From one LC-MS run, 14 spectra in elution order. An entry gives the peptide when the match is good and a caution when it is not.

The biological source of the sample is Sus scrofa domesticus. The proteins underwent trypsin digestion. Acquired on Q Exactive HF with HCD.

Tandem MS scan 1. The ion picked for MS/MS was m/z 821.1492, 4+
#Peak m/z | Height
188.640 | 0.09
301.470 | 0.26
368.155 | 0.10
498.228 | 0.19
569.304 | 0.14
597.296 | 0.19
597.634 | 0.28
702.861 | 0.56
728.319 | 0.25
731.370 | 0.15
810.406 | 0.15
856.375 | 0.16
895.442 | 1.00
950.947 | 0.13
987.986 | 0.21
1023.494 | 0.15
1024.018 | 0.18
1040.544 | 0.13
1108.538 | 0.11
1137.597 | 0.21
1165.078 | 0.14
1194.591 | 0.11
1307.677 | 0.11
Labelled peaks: y11++ 569.304, y19+++ 597.296, y19+++ 13C 597.634, y14++ 702.861, y15++ 731.370, y17++ 810.406, b10 856.375, y19++ 895.442, y20-NH3++ 950.947, y21++ 987.986, y22++ 1023.494, y10 1040.544, y24++ 1108.538, y11 1137.597, y25++ 1165.078, y13 1307.677
Proposed sequence: GAP(ox)GEKGEGGPP(ox)GIAGQP(ox)GGTGPP(ox)GPP(ox)GPQGVKGER - 0.35

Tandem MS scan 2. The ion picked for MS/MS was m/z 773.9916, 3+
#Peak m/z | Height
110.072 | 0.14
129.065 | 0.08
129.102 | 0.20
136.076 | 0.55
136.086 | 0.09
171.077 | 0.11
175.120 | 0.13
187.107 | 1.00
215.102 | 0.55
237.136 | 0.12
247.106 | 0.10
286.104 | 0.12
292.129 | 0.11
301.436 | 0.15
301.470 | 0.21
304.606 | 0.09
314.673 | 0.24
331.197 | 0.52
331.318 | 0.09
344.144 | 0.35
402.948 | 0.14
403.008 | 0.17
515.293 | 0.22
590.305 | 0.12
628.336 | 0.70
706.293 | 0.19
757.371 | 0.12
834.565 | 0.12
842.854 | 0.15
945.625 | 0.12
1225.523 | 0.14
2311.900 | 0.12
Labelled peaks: immonium H 110.072, internal AG 129.065, y1-H2O 129.102, immonium Y 136.076, a2 187.107, b2 215.102, internal YQ 292.129, y3 331.197, b3 344.144, y13++ 706.293, y15++ 842.854, y11 1225.523
Proposed sequence: DVEYQC(cam)IADNC(cam)HSHAGMPSK selected as M+1 - 0.90
Formula: C94H143N29O34S3
Order taken from the database: D1-V2, Y4-Q5, C6-I7, A8-D9, N10-M17, P18-K20

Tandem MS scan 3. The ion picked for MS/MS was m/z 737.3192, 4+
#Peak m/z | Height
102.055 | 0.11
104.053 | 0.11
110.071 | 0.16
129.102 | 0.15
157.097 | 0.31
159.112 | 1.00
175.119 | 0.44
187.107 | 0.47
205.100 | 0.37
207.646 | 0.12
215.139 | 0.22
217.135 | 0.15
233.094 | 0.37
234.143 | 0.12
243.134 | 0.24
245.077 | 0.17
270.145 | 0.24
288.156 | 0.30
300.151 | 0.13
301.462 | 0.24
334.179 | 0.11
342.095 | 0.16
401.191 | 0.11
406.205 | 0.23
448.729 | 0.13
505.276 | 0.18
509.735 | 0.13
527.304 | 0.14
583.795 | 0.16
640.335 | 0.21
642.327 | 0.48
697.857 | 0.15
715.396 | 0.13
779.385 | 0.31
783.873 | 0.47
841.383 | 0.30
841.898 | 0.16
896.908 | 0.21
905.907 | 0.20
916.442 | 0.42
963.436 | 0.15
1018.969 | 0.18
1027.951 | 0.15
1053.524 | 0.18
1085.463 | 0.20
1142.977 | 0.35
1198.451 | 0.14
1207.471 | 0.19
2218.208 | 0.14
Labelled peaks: immonium E 102.055, immonium M 104.053, immonium H 110.071, a2 159.112, y1 175.119, b2 187.107, internal TM-CO 205.100, internal IE-CO 215.139, internal TM 233.094, internal IE 243.134, internal ED 245.077, b3-H2O 270.145, b3 288.156, b4-H2O 401.191, y4 406.205, y5 505.276, y10++ 583.795, y11++ 640.335, y6 642.327, y12++ 697.857, y7 779.385, y14++ 783.873, y15++ 841.383, y16-H2O++ 896.908, y16++ 905.907, y8 916.442, y17++ 963.436, y18++ 1027.951, y9 1053.524, y19++ 1085.463, y20++ 1142.977
Proposed sequence: SVTMIEDDEDEDGDDLLHHHHVSGSR selected as M+1 - 0.99
Formula: C119H181N37O49S
Order taken from the database: S1-V2, M4-E6, G13-D14, S23-S25

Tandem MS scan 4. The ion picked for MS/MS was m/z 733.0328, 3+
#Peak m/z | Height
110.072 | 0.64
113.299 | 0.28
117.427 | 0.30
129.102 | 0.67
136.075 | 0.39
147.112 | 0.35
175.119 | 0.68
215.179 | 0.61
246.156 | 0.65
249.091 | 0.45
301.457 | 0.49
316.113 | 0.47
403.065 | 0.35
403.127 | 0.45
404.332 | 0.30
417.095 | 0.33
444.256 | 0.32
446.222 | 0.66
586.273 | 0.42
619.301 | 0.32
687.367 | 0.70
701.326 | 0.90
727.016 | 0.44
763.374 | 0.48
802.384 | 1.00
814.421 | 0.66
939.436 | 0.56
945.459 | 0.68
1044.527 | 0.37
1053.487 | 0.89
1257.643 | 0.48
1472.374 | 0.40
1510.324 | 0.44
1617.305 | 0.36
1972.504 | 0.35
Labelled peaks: immonium H 110.072, y1 175.119, b4 444.256, y6 687.367, prec-NH3+++ 727.016, y7 802.384, b7 814.421, y8 939.436, b8 945.459, b9 1044.527, y9 1053.487, b11 1257.643
Proposed sequence: RLSSPC(cam)IMVVNHDAAC(cam)LPR selected as M+1 - 0.99
Formula: C91H154N30O27S3
Order taken from the database: R1-S4, P5-I7, A14-P18

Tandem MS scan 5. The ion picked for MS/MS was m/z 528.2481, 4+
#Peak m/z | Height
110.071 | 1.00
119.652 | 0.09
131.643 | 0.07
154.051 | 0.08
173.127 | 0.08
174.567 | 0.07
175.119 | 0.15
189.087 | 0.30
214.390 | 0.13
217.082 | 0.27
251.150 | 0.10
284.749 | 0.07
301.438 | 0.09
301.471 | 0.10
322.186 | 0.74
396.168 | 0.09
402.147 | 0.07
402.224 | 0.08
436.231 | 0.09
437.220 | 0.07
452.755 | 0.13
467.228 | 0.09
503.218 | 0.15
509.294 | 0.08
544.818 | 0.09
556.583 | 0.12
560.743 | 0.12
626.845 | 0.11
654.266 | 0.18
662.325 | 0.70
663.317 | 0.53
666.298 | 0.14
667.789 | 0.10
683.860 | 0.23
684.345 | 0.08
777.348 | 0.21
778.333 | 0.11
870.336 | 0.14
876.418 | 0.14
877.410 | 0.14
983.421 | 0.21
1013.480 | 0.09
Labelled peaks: immonium H 110.071, a2 173.127, y1 175.119, internal SE-CO 189.087, internal SE 217.082, internal LH 251.150, y2 322.186, y3 436.231, internal SELH 467.228, y5 662.325, y6 777.348, y7 876.418, b8 983.421, y8 1013.480
Proposed sequence: LSELHC(cam)DQLHVDPENFR selected as M+1 - 0.80

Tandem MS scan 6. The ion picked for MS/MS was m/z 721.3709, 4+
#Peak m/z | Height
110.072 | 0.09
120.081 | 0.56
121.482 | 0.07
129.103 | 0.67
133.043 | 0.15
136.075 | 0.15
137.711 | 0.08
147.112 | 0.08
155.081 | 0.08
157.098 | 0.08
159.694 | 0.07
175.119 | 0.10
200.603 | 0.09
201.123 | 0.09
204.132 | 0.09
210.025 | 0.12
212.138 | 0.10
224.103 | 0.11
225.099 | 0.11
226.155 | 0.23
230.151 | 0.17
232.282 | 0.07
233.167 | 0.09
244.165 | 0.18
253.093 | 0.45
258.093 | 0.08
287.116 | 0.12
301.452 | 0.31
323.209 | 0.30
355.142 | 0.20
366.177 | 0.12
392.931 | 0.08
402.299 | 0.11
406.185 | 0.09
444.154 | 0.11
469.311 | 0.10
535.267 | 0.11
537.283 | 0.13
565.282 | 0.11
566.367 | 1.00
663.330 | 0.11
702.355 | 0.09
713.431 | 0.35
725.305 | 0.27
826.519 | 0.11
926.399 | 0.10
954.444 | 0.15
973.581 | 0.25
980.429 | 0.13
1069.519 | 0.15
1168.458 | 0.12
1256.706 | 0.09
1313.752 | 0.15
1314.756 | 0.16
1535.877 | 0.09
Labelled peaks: immonium F 120.081, y1-H2O 129.103, immonium C(cam) 133.043, y1 147.112, b2-H2O 212.138, y2-H2O 226.155, b2 230.151, y2 244.165, internal KPP 323.209, internal PPC(cam) 355.142, internal PGC(cam)E 444.154, y4 469.311, internal PPC(cam)PI 565.282, y5 566.367, b6-H2O 663.330, y6 713.431, internal PPC(cam)PIC(cam) 725.305, y7 826.519, b8 954.444, y8 973.581, y12 1313.752, y12 13C 1314.756
Proposed sequence: TKPPC(cam)PIC(cam)PGC(cam)EVAGPSVFIFPPKPK selected as M+2 - 0.90
Formula: C132H206N32O34S3
Order taken from the database: T1-K2, P3-C8, P9-A14, G15-V18, P23-K24

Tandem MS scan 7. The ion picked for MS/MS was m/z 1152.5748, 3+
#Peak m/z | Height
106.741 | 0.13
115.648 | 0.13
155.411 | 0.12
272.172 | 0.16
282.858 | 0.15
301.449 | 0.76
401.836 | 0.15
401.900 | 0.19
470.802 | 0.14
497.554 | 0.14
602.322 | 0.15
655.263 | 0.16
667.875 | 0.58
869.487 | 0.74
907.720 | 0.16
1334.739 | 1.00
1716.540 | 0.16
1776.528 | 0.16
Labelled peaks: y2 272.172, y5 602.322, y13++ 667.875, y8 869.487, y13 1334.739
Proposed sequence: SPASSSSSAFLPTTQSSSGPQQPPASLPGLTTQPR selected as M+1 - 0.60

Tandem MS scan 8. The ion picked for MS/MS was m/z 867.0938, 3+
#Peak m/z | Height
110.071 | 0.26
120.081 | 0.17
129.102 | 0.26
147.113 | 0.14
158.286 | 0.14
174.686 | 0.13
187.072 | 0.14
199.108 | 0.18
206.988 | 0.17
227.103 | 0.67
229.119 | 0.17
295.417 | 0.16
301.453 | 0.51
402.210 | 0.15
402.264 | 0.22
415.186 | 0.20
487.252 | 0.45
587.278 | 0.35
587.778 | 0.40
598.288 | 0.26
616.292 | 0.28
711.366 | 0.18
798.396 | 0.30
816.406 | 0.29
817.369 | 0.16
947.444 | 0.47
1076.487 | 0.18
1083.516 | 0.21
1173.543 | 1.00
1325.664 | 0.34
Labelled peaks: y1-H2O 129.102, y1 147.113, b2 187.072, internal PE-CO 199.108, internal PE 227.103, internal DI 229.119, b4 415.186, y5 487.252, y11++ 587.278, y11++ 13C 587.778, y6-H2O 598.288, y6 616.292, y7-H2O 711.366, y8-H2O 798.396, y8 816.406, y9 947.444, y10 1076.487, b11 1083.516, y11 1173.543, b13 1325.664
Proposed sequence: ADIDISGPKADIEVPEMSIEGPEGK selected as M+2 - 0.90
Formula: C111H181N27O42S
Order taken from the database: A1-D2, I3-D4, I5-D11, I12-E13, S18-I19, G21-G24

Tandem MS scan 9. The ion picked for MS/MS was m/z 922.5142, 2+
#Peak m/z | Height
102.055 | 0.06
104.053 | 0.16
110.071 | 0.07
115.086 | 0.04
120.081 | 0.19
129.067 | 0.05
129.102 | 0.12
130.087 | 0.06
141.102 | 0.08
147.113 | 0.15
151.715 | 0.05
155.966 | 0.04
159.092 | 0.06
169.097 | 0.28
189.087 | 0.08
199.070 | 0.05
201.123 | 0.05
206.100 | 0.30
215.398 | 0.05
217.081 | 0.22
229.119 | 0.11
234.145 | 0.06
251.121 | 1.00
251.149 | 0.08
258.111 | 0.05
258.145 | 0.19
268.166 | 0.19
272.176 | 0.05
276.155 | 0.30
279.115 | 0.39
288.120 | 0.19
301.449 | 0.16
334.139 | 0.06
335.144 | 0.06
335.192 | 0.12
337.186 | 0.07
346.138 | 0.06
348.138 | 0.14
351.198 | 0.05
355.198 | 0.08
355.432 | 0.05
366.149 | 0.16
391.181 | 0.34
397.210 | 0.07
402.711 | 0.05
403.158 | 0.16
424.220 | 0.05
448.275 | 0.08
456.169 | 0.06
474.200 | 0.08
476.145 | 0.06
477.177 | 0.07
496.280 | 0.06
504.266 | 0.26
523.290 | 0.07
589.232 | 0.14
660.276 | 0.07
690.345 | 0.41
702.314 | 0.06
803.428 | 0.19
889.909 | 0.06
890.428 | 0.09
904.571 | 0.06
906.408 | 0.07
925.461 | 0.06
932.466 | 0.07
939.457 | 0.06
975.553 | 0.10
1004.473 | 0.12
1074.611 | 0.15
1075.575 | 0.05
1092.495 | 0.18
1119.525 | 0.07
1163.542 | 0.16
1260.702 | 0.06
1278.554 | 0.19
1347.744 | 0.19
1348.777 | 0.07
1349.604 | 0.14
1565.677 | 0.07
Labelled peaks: immonium E 102.055, y1-H2O 129.102, y1-NH3 130.087, y1 147.113, a2 201.123, b2 229.119, y2 234.145, y3 335.192, b4 397.210, y4 448.275, b5 496.280, y9 975.553, y10 1074.611, y12 1260.702, y13 1347.744
Proposed sequence: VEPAVSSVVNSVQVLTSK selected as M+1 - 0.90
Formula: C80H139N21O28
From protein: Ribosome-binding protein 1 (RRBP1, A0A0B8RVJ1)
Order taken from the database: V1-E2, P3-A4, S7-V8, N10-V14

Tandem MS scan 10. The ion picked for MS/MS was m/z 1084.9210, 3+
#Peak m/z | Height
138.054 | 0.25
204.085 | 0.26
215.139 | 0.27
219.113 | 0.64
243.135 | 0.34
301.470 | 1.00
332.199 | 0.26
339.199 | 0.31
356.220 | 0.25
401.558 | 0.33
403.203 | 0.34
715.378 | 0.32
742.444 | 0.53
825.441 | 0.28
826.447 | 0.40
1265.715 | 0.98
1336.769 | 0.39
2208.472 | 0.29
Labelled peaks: b2 219.113, b3 332.199, y7 742.444, y14 1265.715, y15 1336.769
Proposed sequence: AFLADPSAFVAAAPVAAATTAAPAAAAAAPAKVEAK selected as M+2 - 0.60

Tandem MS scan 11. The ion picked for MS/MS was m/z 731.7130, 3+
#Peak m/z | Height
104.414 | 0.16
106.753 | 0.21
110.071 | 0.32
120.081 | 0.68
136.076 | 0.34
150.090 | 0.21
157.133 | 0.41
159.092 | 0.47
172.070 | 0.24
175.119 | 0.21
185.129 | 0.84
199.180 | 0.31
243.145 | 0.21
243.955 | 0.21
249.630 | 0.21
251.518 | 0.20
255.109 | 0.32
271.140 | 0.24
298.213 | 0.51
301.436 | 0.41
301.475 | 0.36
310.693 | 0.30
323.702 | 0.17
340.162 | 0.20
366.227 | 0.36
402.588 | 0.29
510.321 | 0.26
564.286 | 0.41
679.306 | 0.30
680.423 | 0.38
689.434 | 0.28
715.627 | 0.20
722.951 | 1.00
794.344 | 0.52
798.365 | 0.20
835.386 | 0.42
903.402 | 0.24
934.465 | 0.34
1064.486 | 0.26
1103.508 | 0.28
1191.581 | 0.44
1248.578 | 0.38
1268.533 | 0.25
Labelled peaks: immonium H 110.071, immonium F 120.081, immonium Y 136.076, a2 157.133, y1 175.119, b2 185.129, b3 298.213, y6 835.386, y7 934.465, y10 1248.578
Proposed sequence: LALIGQSLFGQEVYSHLC(cam)R selected as M+2 - 0.65; alternatively LALIGQ(deam)SLFGQEVYSHLC(cam)R selected as M+1 - 0.20
Deamidation and a 13C precursor both add about 1 Da.

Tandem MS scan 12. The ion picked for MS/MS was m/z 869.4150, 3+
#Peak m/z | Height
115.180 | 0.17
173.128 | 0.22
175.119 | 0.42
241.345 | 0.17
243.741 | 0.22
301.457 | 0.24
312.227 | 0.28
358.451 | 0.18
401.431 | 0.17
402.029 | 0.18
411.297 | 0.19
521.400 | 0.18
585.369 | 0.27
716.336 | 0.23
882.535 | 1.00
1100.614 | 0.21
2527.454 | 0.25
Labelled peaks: a2 173.128, y1 175.119, y5 585.369, y8 882.535, y10 1100.614
Proposed sequence: SITFDSAGTYTC(cam)EASMPTVPLLSR selected as M+2 - 0.60

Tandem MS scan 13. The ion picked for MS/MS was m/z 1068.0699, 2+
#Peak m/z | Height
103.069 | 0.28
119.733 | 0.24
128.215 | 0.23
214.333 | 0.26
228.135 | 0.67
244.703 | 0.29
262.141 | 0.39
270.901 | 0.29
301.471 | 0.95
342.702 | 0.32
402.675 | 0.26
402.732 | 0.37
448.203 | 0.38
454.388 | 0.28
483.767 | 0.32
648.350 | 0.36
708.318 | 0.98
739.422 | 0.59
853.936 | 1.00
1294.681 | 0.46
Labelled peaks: b2 228.135, y2 262.141, y4 448.203, y6 708.318, y15++ 853.936
Proposed sequence: VQVTPPGFQLVFLPYADDK selected as M+1 - 0.80

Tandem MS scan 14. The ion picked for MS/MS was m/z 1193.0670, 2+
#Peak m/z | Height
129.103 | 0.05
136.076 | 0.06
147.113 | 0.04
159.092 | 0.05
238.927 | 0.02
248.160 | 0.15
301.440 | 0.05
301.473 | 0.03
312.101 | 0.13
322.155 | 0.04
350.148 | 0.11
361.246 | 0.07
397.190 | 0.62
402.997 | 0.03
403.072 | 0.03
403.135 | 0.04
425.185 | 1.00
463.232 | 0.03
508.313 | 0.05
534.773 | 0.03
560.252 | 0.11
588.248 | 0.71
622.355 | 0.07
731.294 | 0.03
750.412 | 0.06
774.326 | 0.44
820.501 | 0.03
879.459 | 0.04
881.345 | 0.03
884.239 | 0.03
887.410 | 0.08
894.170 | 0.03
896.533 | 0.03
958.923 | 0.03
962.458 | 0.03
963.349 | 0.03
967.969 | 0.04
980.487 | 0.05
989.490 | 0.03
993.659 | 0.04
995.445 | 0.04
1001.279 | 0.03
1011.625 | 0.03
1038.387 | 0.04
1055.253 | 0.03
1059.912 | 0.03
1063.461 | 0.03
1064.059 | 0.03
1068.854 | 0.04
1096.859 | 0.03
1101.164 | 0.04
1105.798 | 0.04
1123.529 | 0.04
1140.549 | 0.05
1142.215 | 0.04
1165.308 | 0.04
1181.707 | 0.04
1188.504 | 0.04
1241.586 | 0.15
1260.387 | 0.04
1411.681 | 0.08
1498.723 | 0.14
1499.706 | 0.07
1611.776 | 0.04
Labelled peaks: y1-H2O 129.103, immonium Y 136.076, y1 147.113, immonium W 159.092, y2 248.160, b3 312.101, internal YW-CO 322.155, internal YW 350.148, y3 361.246, a4 397.190, b4 425.185, internal LYW 463.232, y4 508.313, a5 560.252, b5 588.248, y5 622.355, y6 750.412, b6 774.326, y7 879.459, b7 887.410, y9 1140.549, y10 1241.586, y12 1411.681, y13 1498.723
Proposed sequence: C(pyrocam)PALYWLSGLTC(cam)TEQNFITK - 0.70